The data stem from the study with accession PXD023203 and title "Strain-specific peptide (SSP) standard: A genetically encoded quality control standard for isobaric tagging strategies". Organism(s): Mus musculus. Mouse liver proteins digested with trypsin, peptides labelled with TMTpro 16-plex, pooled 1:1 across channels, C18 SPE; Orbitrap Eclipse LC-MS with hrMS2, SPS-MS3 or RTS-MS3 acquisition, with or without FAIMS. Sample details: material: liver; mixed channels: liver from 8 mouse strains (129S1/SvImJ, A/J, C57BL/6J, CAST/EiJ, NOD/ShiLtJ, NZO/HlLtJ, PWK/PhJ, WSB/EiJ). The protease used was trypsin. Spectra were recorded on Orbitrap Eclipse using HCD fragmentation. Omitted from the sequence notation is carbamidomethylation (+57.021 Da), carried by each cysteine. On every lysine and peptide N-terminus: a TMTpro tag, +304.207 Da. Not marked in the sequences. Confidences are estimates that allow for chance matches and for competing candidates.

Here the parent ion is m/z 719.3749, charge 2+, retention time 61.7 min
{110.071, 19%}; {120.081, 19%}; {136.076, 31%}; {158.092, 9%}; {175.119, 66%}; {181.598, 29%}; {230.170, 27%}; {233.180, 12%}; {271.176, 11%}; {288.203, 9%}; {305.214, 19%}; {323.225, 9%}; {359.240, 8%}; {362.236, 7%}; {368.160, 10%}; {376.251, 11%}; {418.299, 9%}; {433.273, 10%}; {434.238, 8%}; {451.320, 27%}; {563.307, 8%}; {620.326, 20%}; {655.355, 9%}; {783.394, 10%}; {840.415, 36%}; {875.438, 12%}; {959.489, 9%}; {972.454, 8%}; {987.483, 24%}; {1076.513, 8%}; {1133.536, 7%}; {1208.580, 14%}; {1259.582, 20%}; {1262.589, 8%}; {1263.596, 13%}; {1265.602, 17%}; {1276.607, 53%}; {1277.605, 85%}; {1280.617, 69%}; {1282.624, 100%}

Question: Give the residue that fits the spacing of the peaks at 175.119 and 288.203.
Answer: They sit 113.084 apart, and that matches leucine or isoleucine (L/I) (residue mass 113.084).

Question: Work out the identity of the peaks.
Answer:
175.119 → y1 +R
288.203 → y2 +L
655.355 → y5 +GFY
875.438 → y7 +GY
1076.513 → y9 +SN
362.236 → b1 +G
563.307 → b3 +SN
620.326 → b4 +G
783.394 → b5 +Y
840.415 → b6 +G
987.483 → b7 +F
158.092 → y1-NH3
271.176 → y2-NH3
434.238 → y3-NH3
972.454 → y8-NH3
959.489 → a7
368.160 → int YGF
120.081 → Imm-F
136.076 → Imm-Y
305.214 → whole tag

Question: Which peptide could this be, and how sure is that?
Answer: GSNGYGFYLR (secure)